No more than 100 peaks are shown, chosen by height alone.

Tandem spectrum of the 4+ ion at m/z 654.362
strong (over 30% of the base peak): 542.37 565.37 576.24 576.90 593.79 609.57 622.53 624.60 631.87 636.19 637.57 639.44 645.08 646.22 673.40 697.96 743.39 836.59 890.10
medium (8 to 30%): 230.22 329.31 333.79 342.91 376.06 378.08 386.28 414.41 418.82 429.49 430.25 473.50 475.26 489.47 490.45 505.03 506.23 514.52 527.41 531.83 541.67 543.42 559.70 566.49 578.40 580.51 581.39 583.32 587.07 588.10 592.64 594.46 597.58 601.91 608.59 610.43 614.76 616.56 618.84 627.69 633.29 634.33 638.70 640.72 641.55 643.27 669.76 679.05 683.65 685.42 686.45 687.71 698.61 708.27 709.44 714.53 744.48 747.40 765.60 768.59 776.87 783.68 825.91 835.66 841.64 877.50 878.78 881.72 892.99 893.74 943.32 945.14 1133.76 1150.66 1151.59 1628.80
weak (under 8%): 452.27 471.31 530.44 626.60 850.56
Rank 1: [+229.1629]-IVC[+57.0215]AYPESAGLEDHLQIIK[+229.1629]
Confidence: very high, 99%
Chemical formula: C112[13C]8H194N26[15N]2O34S
Calculated mass: 2613.4242 Da
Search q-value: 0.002
Precursor neutral mass: 2613.419 Da
Residues the ladder does not order: I1-A4, S8-A9, L11-L15, Q16-I17, I18-K19
Fragment ions:
mz,ion
414.41,a2
471.31,y2-18
489.47,y2
593.79,y14^3
639.44,b10^2
669.76,y9^2
673.40,b4
697.96,y10^2
776.87,y12^2
836.59,b5
841.64,y13^2
877.50,b14-18^2
890.10,y14^2
943.32,b15^2

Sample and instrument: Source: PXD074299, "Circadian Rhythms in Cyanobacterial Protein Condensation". The sample is from Synechococcus elongatus PCC 7942 = FACHB-805. Recorded for this sample: strain: PCC 7942; time: dawn; extract: soluble supernatant fraction. Peptides were generated by digestion with trypsin. For these measurements the instrument was Orbitrap Fusion Lumos and fragmentation was done by CID. Low-resolution MS/MS; allow 0.5 m/z on fragment masses.